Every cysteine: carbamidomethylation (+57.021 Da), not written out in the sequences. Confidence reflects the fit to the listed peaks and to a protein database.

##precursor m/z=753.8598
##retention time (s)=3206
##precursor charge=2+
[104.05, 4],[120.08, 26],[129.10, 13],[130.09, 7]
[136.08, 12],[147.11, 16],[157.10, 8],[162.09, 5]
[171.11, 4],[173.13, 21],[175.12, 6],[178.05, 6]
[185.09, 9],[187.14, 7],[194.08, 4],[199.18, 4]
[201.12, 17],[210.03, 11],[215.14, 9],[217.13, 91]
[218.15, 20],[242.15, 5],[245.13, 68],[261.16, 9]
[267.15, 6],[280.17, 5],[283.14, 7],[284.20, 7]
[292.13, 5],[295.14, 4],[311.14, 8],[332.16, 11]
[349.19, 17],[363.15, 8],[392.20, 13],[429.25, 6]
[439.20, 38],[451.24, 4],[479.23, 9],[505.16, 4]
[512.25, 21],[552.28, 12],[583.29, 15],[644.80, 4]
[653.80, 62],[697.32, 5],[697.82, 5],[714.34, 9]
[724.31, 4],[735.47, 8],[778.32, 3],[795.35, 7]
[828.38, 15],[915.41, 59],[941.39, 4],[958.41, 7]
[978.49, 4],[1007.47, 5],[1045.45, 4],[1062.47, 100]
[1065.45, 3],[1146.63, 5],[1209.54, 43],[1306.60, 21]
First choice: ISPFFSNMAYMAK [0.99]
Modifications: none | Molecular formula: C70H103N15O18S2 | Calculated mass: 1505.7047 Da | Mass error: +0.2 ppm | Matched intensity: 77% | Cleavages seen: 11 of 12 | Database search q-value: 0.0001 | Protein: Sll0744 protein (sll0744, Q55989) | Location: 173-185 | Species: Synechocystis sp.
Fragment assignments: 1062.47 (y9), 217.13 (PF-CO internal), 245.13 (PF internal), 653.80 (y11++), 915.41 (y8), 1209.54 (y10), 120.08 (immonium F), 512.25 (y4), 1306.60 (y11), 173.13 (a2), 218.15 (y2), 349.19 (y3), 201.12 (b2), 147.11 (y1), 583.29 (y5), 828.38 (y7), 392.20 (PFF internal), 129.10 (y1-H2O), 136.08 (immonium Y), 332.16 (y3-NH3), 185.09 (SP internal), 479.23 (SPFF internal), 157.10 (SP-CO internal), 130.09 (y1-NH3), 267.15 (FF-CO internal), 697.82 (y12++ M+1), 697.32 (y12++), 280.17 (b3-H2O), 104.05 (immonium M), 724.31 (PFFSNM internal), 295.14 (FF internal), 644.80 (y11-H2O++), 1045.45 (y9-NH3)

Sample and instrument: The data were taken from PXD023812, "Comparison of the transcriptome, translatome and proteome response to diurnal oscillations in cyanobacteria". Species sampled: Synechocystis sp. PCC 6803 substr. GT-I. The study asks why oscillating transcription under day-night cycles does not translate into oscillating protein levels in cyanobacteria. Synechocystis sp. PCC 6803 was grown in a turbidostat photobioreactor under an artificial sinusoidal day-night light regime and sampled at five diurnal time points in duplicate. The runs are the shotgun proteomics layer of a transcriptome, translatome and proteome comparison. Sample conditions: strain: PCC 6803 substrain GT-I; material: cells; medium: BG-11; setting: turbidostat photobioreactor, artificial day-night light regime, 7% CO2. enzyme=trypsin. These are HCD spectra acquired on Q Exactive HF.